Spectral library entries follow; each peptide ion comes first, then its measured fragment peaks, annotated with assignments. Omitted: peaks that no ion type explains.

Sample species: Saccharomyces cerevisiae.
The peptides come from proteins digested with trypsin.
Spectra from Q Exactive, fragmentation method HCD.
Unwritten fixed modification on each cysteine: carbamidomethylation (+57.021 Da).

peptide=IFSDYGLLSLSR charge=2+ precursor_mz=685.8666
120.081 95 <Imm-F>
136.075 25 <Imm-Y>
158.091 3 <y(1)-NH3>
175.118 15 <y(1)>
183.111 3 <internal-LS-H2O>
199.180 27 <internal-LL-CO>
201.123 5 <internal-LS>
203.065 3 <internal-SD>
207.112 3 <internal-FS-CO>
227.174 5 <internal-LL>
233.164 100 <a(2)>
235.107 4 <internal-FS>
245.124 3 <y(2)-NH3>
261.159 35 <b(2)>
262.151 3 <y(2)>
279.096 3 <internal-DY>
332.124 5 <internal-FSD-H2O>
334.176 3 <internal-YGL>
350.133 10 <internal-FSD>
375.232 4 <y(3)>
462.267 19 <y(4)>
463.215 4 <b(4)>
575.351 32 <y(5)>
688.429 13 <y(6)>
745.453 56 <y(7)>
891.499 4 <y(8)-NH3>
908.516 56 <y(8)>
1023.534 16 <y(9)>
1110.575 98 <y(10)>
1257.641 19 <y(11)>
Probability: 0.99

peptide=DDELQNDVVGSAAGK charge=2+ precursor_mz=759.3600
129.102 14 <y(1)-H2O>
130.087 7 <y(1)-NH3>
147.113 13 <y(1)>
203.066 18 <a(2)>
204.135 32 <y(2)>
215.137 9 <internal-EL-CO>
216.098 6 <internal-GSA>
225.122 6 <internal-EL-H2O>
231.062 78 <b(2)>
242.151 8 <internal-LQ>
243.108 27 <internal-QN>
243.133 12 <internal-EL>
245.076 10 <internal-DE>
258.142 5 <y(3)-NH3>
275.169 27 <y(3)>
329.145 7 <internal-NDV>
332.110 7 <a(3)>
342.089 11 <b(3)-H2O>
346.206 23 <y(4)>
360.104 100 <b(3)>
433.238 13 <y(5)>
473.184 13 <b(4)>
490.260 70 <y(6)>
514.263 6 <y(11)-H2O^2>
589.330 51 <y(7)>
688.399 14 <y(8)>
803.425 25 <y(9)>
917.459 47 <y(10)>
1028.499 22 <y(11)-NH3>
1045.516 21 <y(11)>
1158.589 10 <y(12)>
Probability: 0.90

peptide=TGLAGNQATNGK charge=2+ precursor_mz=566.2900
84.045 5 <Imm-Q-NH3>
84.081 18 <Imm-K-NH3>
86.096 100 <Imm-L/I>
87.055 3 <Imm-N>
101.071 5 <Imm-Q>
129.065 3 <internal-AG>
129.101 32 <y(1)-H2O>
130.085 11 <y(1)-NH3>
131.080 4 <a(2)>
147.112 25 <y(1)>
157.133 5 <internal-LA-CO>
159.075 31 <b(2)>
171.112 3 <internal-GL>
173.091 9 <internal-AT>
185.127 4 <internal-LA>
186.122 3 <y(2)-H2O>
204.132 13 <y(2)>
243.108 4 <internal-NQ>
272.159 33 <b(3)>
301.148 3 <y(3)-NH3>
318.177 12 <y(3)>
343.196 4 <b(4)>
419.225 17 <y(4)>
490.257 18 <y(5)>
601.287 4 <y(6)-NH3>
618.311 3 <y(6)>
715.338 3 <y(7)-NH3>
732.369 5 <y(7)>
772.363 5 <y(8)-NH3>
789.380 39 <y(8)>
843.394 9 <y(9)-NH3>
860.423 34 <y(9)>
Probability: 0.99